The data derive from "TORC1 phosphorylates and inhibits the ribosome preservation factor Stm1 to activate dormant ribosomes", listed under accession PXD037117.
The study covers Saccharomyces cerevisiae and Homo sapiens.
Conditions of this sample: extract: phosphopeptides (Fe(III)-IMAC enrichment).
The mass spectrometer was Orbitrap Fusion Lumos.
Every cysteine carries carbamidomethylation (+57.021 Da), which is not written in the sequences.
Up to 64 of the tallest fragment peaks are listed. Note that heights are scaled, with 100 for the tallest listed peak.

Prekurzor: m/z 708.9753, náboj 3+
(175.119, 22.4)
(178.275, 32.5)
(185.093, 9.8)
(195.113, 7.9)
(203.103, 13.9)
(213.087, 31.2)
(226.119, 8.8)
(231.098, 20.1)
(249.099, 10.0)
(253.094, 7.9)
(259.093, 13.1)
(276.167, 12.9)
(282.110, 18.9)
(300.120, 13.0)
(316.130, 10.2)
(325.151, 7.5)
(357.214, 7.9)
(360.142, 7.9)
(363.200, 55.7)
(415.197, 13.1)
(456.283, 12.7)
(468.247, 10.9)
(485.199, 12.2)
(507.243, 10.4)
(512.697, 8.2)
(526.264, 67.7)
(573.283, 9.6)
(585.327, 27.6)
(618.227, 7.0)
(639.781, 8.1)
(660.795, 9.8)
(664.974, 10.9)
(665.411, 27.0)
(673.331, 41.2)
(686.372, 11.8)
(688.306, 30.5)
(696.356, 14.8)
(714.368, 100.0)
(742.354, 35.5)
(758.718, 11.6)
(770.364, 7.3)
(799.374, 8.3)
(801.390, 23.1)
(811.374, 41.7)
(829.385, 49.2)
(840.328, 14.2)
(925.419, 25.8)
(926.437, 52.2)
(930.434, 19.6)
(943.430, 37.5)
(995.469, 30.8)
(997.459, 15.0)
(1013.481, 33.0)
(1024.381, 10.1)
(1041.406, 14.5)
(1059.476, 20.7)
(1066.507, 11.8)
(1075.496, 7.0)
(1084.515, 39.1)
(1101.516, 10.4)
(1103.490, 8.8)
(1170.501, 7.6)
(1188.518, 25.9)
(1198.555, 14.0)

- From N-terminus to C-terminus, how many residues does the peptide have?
  18 amino acid residues.

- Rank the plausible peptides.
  {"KLDVEEPDSANSS(+79.97)FYSTR": "99%"}

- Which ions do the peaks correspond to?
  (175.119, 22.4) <y1>
(178.275, 32.5) <?>
(185.093, 9.8) <internal-PD-CO>
(195.113, 7.9) <?>
(203.103, 13.9) <?>
(213.087, 31.2) <internal-PD>
(226.119, 8.8) <?>
(231.098, 20.1) <internal-EE-CO>
(249.099, 10.0) <?>
(253.094, 7.9) <?>
(259.093, 13.1) <internal-EE>
(276.167, 12.9) <y2>
(282.110, 18.9) <internal-PDS-H2O>
(300.120, 13.0) <internal-PDS>
(316.130, 10.2) <?>
(325.151, 7.5) <?>
(357.214, 7.9) <b3>
(360.142, 7.9) <?>
(363.200, 55.7) <y3>
(415.197, 13.1) <y7-H3PO4++>
(456.283, 12.7) <b4>
(468.247, 10.9) <?>
(485.199, 12.2) <internal-PDSAN>
(507.243, 10.4) <b9++>
(512.697, 8.2) <y8-NH3++>
(526.264, 67.7) <y4>
(573.283, 9.6) <?>
(585.327, 27.6) <b5>
(618.227, 7.0) <?>
(639.781, 8.1) <?>
(660.795, 9.8) <?>
(664.974, 10.9) <?>
(665.411, 27.0) <?>
(673.331, 41.2) <y5>
(686.372, 11.8) <a6>
(688.306, 30.5) <?>
(696.356, 14.8) <b6-H2O>
(714.368, 100.0) <b6>
(742.354, 35.5) <y6-H3PO4>
(758.718, 11.6) <?>
(770.364, 7.3) <?>
(799.374, 8.3) <?>
(801.390, 23.1) <?>
(811.374, 41.7) <?>
(829.385, 49.2) <y7-H3PO4>
(840.328, 14.2) <y6>
(925.419, 25.8) <?>
(926.437, 52.2) <?>
(930.434, 19.6) <?>
(943.430, 37.5) <y8-H3PO4>
(995.469, 30.8) <b9-H2O>
(997.459, 15.0) <?>
(1013.481, 33.0) <b9>
(1024.381, 10.1) <y8-NH3>
(1041.406, 14.5) <y8>
(1059.476, 20.7) <?>
(1066.507, 11.8) <b10-H2O>
(1075.496, 7.0) <?>
(1084.515, 39.1) <b10>
(1101.516, 10.4) <?>
(1103.490, 8.8) <?>
(1170.501, 7.6) <?>
(1188.518, 25.9) <?>
(1198.555, 14.0) <b11>

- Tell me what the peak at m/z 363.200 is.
  That peak, m/z 363.200, is y3: the last 3 residues (STR), charge 1+.

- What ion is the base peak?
  The signal at m/z 714.368 corresponds to b6, namely the first 6 residues (KLDVEE), charge 1+.